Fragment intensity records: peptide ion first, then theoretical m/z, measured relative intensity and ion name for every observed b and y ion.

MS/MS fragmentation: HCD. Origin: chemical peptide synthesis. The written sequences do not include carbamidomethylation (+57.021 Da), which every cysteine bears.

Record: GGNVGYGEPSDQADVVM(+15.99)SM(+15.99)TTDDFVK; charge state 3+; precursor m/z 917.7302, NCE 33
147.11 57 y1
229.09 63 b3
246.18 32 y2
328.16 38 b4
385.18 19 b5
393.25 37 y3
508.28 27 y4
548.25 29 b6
653.29 17 y11++
724.35 27 y6
734.31 25 b8
825.40 54 y7
1059.47 100 y9
1206.50 82 y10
1305.57 18 y11
1347.54 32 b14

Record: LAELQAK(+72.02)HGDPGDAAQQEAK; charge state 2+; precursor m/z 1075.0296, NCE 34
147.11 10 y1
185.13 17 b2
218.15 19 y2
314.17 32 b3
347.19 11 y3
427.26 11 b4
475.25 12 y4
555.31 10 b5
603.31 9 y5
626.35 9 b6
662.30 6 y13++
674.35 13 y6
702.84 5 b13++
745.38 25 y7
797.88 2 y15++
826.47 9 b7
860.41 3 y8
917.43 4 y9
918.45 5 y17++
963.53 17 b8
1014.49 100 y10
1020.55 3 b9
1129.51 7 y11
1135.57 61 b10
1186.53 23 y12
1323.59 35 y13
1404.68 11 b13
1475.71 7 b14
1523.71 8 y14
1546.75 9 b15
1594.75 10 y15
1674.81 7 b16

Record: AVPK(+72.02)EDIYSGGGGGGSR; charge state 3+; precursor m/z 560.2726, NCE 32
171.11 59 b2
175.12 16 y1
217.11 13 y5++
245.62 26 y6++
262.15 2 y2
268.17 33 b3
274.13 5 y7++
302.64 1 y8++
319.17 6 y3
346.16 4 y9++
376.19 36 y4
427.69 3 y10++
433.22 44 y5
468.28 5 b4
484.23 3 y11++
490.24 52 y6
494.75 3 b8++
547.26 69 y7
597.32 3 b5
604.28 90 y8
691.31 100 y9
712.35 7 b6
754.85 20 y15++
825.44 25 b7
854.38 27 y10
967.46 1 y11
988.50 5 b8
1075.53 1 b9
1211.53 20 y13
1411.64 3 y14

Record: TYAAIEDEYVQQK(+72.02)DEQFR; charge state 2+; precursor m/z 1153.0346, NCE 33
175.12 23 y1
265.12 73 b2
322.19 16 y2
336.16 100 b3
407.19 61 b4
450.25 19 y3
520.28 12 b5
579.29 40 y4
694.32 36 y5
764.35 11 b7
894.43 32 y6
1022.49 53 y7
1150.55 71 y8
1249.62 78 y9
1412.68 49 y10
1541.72 36 y11
1656.75 34 y12
1785.79 49 y13
1898.88 13 y14

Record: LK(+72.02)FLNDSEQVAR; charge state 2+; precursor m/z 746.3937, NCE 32
175.12 10 y1
246.16 12 y2
314.21 79 b2
345.18 2 y6++
345.22 3 y3
402.22 1 b6++
459.72 1 y8++
461.28 29 b3
473.28 10 y4
574.36 2 b4
589.79 1 y10++
602.33 6 y5
688.40 1 b5
689.36 24 y6
689.85 3 y11++
803.43 1 b6
804.38 17 y7
918.43 48 y8
1031.51 35 y9
1147.56 1 b9
1178.58 100 y10
1378.70 3 y11

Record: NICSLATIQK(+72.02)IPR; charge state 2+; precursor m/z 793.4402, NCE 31
175.12 58 y1
228.13 71 b2
272.17 100 y2
385.26 45 y3
413.76 2 y6++
475.20 5 b4
585.37 24 y4
588.28 3 b5
657.86 14 b11++
706.38 3 b12++
713.43 46 y5
760.37 64 b7
826.51 32 y6
873.45 77 b8
927.56 81 y7
998.60 74 y8
1111.68 13 y9
1198.72 32 y10

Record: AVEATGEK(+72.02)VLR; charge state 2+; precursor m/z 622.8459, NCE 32
171.11 100 b2
175.12 22 y1
288.20 5 y2
300.16 6 b3
371.19 3 b4
387.23 6 y6++
387.27 4 y3
472.24 6 b5
473.27 1 y8++
537.79 4 y9++
587.39 5 y4
716.43 1 y5
773.45 14 y6
945.54 10 y8
957.49 1 b9
1074.58 64 y9